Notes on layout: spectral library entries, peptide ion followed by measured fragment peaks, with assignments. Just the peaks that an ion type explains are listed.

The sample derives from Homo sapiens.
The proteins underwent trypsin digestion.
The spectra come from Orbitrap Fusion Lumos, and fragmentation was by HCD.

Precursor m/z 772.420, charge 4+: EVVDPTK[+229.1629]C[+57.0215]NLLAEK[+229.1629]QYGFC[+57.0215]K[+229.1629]
133.042 5 immonium C(cam)
230.170 59 intact tag
275.081 17 int C[+57.0215]N
376.276 17 y1
388.165 17 int C[+57.0215]NL
490.784 10 b7-18^2+
536.305 18 y2
579.807 11 b8^2+
636.829 8 b9^2+
683.372 16 y3
694.890 26 y7^2+
740.397 46 y4
750.408 11 y8-18^2+
759.411 38 y8^2+
786.427 6 y9-17^2+
794.932 100 y9^2+
851.473 98 y10^2+
903.458 26 y5
908.015 35 y11^2+
965.036 47 y12^2+
998.582 5 b7
1031.528 13 y6
1036.544 10 y13-17^2+
1045.052 63 y13^2+
ID confidence: 99%

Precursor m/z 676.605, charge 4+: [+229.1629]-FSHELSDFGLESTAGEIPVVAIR
110.070 2 immonium H
120.080 6 immonium F
143.117 2 int GL-28
169.133 11 int PV-28
171.112 2 int GL
175.118 8 y1
187.071 5 int GE
197.128 8 int PV
230.169 4 intact tag
243.133 2 int EL
258.108 3 int AGE
271.176 3 y2-17
288.203 2 y2
327.718 14 y6^2+
342.213 2 y3-17
359.240 5 y3
441.284 2 y4-17
458.309 18 y4
480.315 2 int PVVAI
523.252 4 b7^2+
557.377 10 y5
596.787 3 b8^2+
616.292 3 b9-18^2+
625.297 22 b9^2+
637.404 3 y6-17
654.430 100 y6
672.831 3 b10-18^2+
681.839 15 b10^2+
730.353 3 b4
737.360 2 b11-18^2+
746.361 11 b11^2+
767.516 9 y7
780.872 4 b12-18^2+
789.877 2 b12^2+
831.396 4 b13-18^2+
843.439 4 b5
866.918 2 b14-18^2+
895.430 2 b15-18^2+
896.559 3 y8
904.435 2 b15^2+
930.470 2 b6
953.579 17 y9
968.949 2 b16^2+
1024.615 6 y10
1045.497 5 b7
1192.561 3 b8
1249.586 8 b9
1362.675 4 b10
1491.706 3 b11
ID confidence: 90%